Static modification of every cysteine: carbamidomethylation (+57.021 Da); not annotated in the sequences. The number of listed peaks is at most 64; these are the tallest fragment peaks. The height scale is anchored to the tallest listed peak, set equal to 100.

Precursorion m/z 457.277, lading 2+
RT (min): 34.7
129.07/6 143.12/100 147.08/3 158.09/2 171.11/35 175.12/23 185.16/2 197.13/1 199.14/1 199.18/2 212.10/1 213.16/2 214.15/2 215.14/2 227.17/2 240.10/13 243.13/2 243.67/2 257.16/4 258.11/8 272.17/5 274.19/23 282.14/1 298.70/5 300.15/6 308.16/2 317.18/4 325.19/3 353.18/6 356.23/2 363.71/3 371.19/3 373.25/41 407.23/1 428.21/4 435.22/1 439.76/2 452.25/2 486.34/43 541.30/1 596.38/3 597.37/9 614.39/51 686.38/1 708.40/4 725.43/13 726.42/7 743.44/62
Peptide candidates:
  GLEQIVVR 0.99
Formula: C40H72N12O12
Calculated monoisotopic mass: 912.5393 Da
Intensity explained: 89%
Backbone bonds with an ion: 6 of 7
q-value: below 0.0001
Observed mass: 912.539 Da
Order taken from the database: G1-L2
Peaks accounted for:
175.12 y(1)
274.19 y(2)
373.25 y(3)
486.34 y(4)
243.67 y(4)^2
614.39 y(5)
743.44 y(6)
171.11 b(2)
300.15 b(3)
428.21 b(4)
541.30 b(5)
158.09 y(1)-NH3
257.16 y(2)-NH3
356.23 y(3)-NH3
597.37 y(5)-NH3
725.43 y(6)-H2O
363.71 y(6)-NH3^2
282.14 b(3)-H2O
143.12 a(2)
185.16 internal IV-CO
199.14 internal VV
213.16 internal IV
215.14 internal LE-CO
240.10 internal EQ-H2O
243.13 internal LE
258.11 internal EQ
353.18 internal LEQ-H2O
371.19 internal LEQ

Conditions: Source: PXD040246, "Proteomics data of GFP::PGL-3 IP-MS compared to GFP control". Sample origin: Caenorhabditis elegans. Sample conditions: material: embryos; treatment: heat stress (26 °C); extract: GFP-Trap immunoprecipitation. Protein digestion was performed with trypsin. The instrument in this experiment was Orbitrap Exploris 480; ions were fragmented by HCD.